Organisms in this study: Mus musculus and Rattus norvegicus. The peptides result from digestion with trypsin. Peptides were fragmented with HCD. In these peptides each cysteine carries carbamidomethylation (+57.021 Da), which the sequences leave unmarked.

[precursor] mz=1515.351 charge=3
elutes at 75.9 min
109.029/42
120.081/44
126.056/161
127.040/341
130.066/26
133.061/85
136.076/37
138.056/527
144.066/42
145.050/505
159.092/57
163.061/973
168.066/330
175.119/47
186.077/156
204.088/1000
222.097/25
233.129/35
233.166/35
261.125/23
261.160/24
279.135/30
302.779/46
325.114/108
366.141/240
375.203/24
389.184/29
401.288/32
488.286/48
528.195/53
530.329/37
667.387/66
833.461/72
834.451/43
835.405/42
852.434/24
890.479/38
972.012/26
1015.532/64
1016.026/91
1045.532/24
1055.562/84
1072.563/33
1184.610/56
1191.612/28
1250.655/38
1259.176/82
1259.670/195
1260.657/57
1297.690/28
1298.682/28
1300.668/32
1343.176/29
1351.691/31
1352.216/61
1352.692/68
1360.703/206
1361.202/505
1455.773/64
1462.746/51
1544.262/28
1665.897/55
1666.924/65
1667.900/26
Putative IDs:
  FLNLSYNPIGTIEGSMLHELLR plus an N-glycan near 2027 Da; its composition is open: 90%
Labelled peaks: {"204.09": "ox HexNAc", "138.06": "ox HexNAc fragment", "1361.20": "Y1++ iso1", "168.07": "ox HexNAc-2H2O", "366.14": "ox HexHexNAc", "1360.70": "Y1++", "1259.67": "Y0++ iso1", "186.08": "ox HexNAc-H2O", "1016.03": "y18++ iso1", "1055.56": "y9", "1259.18": "Y0++", "833.46": "y15++", "667.39": "y5", "1015.53": "y18++", "1455.77": "y13", "1184.61": "y10", "1665.90": "y15", "528.20": "ox Hex2HexNAc", "1462.75": "b13", "488.29": "b4", "175.12": "y1", "120.08": "F immonium", "144.07": "ox HexNAc fragment", "835.41": "b7-NH3", "890.48": "y16++", "136.08": "Y immonium", "530.33": "y4", "233.17": "a2", "401.29": "y3", "389.18": "internal-GSML", "1297.69": "y11", "972.01": "y17++", "1045.53": "b9-NH3", "375.20": "b3", "261.16": "b2", "852.43": "b7"}